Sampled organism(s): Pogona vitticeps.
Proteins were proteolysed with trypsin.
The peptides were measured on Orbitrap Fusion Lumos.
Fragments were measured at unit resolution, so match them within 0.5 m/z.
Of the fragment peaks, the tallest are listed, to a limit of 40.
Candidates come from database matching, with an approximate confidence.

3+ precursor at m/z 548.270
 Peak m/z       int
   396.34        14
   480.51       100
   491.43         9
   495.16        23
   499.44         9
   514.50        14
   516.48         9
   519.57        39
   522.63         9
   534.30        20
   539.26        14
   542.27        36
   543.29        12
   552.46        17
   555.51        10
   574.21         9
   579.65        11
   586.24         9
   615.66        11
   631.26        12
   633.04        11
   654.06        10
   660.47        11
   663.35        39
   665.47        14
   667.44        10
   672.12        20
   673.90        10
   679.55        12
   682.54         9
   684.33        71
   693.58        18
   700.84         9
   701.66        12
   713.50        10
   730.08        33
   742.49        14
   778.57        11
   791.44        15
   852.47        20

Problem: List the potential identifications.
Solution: SPLDRDPAKEC[Carbamidomethyl]AQR (confident)

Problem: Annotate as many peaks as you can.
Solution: y8++ (480.51); y13+++ (519.57); y4 (534.30); p-H2O+++ (542.27); b10++ (555.51); y5 (663.35); b6 (684.33); y12++ (730.08); y13++ (778.57); y6 (791.44); b8 (852.47)

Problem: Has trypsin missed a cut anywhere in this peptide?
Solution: 2 found, after R5 and K9.

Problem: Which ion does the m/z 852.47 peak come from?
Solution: m/z 852.47 is identified as b8, representing the first 8 residues (SPLDRDPA), charge 1+.

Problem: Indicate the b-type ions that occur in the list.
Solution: b6, b8 and b10.